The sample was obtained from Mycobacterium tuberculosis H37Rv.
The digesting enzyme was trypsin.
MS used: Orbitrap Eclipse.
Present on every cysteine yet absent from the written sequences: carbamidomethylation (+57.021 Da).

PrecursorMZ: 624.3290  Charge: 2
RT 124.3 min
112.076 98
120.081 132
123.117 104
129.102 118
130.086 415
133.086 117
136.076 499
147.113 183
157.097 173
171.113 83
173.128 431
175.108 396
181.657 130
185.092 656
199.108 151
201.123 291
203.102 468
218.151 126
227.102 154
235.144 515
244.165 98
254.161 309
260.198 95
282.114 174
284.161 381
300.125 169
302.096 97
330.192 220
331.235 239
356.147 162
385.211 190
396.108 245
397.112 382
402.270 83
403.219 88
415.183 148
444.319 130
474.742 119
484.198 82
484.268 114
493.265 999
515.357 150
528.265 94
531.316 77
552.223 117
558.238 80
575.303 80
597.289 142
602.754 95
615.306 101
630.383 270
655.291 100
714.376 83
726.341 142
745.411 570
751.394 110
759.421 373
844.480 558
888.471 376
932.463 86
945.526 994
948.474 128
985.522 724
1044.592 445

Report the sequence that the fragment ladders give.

At charge 2+, a precursor m/z of 624.3290 gives a neutral mass of 1246.643 Da.

y ladder, starting at 19.018 for water plus a proton, read from the C-terminus:
y1 147.113: +128.095 = K
y2 260.198: +113.085 = L/I
y3 331.235: +71.037 = A
y4 402.270: +71.035 = A
y5 531.316: +129.046 = E
y6 630.383: +99.067 = V
y7 759.421: +129.038 = E
y8 888.471: +129.050 = E
y9 985.522: +97.051 = P
What is left from the last y ion to MH+: 262.13 = maybe V + Y; order not shown

That gives {262.13}PEEVEAALK; these steps do not settle the rest. L stands for leucine or isoleucine, which have the same mass.

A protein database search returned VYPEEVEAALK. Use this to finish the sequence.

Gap 262.13 -> VY (262.132)
Calculated mass 1246.645 Da; observed 1246.643 Da.

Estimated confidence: 99%
Peak identities:
- 129.10: y1-H2O
- 130.09: y1-NH3
- 136.08: immonium Y
- 147.11: y1
- 235.14: a2
- 260.20: y2
- 331.24: y3
- 356.15: int. PEE
- 385.21: int. EAAL
- 402.27: y4
- 493.27: y9²⁺
- 531.32: y5
- 630.38: y6
- 655.29: int. PEEVEA
- 759.42: y7
- 888.47: y8
- 985.52: y9
Another precursor seems to contribute: TTVTVDDALLAK, 2+, precursor 623.85. Ions: b2 203.10, y2 218.15, b4 403.22, y4 444.32, y5 515.36, y7 745.41, y8 844.48, y9 945.53, y10 1044.59